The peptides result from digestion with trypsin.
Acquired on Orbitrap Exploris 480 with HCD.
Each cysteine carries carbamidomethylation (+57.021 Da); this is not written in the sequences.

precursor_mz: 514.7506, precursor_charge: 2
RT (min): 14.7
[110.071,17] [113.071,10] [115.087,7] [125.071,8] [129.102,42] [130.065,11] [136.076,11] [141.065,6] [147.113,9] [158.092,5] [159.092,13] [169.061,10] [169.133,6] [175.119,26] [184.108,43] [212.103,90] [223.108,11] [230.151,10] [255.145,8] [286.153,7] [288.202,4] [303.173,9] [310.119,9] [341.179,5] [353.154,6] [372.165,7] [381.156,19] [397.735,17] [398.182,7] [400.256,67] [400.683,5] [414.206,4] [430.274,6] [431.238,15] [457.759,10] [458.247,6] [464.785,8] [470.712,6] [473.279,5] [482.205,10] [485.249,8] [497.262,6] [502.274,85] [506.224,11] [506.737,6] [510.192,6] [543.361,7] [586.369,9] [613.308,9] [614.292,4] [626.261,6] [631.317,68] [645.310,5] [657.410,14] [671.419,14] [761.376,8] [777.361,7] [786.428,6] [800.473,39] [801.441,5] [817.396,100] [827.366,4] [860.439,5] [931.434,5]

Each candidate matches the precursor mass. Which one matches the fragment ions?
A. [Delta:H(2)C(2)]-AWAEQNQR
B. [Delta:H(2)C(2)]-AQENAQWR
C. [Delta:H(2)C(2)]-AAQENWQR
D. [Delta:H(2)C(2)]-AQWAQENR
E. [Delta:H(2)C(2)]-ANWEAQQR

[Delta:H(2)C(2)]-ANWEAQQR (E). The b and y ions that match come to 3 for A, 2 for B, 3 for C, 2 for D and 8 for E.

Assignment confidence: very likely, 85%
Ion assignments: {"y6": 817.396, "b2": 212.103, "y4": 502.274, "y5": 631.317, "a2": 184.108, "y1": 175.119, "b3-NH3": 381.156, "y3": 431.238, "imm W": 159.092, "y5-H2O": 613.308, "y4-NH3": 485.249, "b3": 398.182, "y2-NH3": 286.153, "y1-NH3": 158.092, "y7": 931.434, "y5-NH3": 614.292, "y3-NH3": 414.206}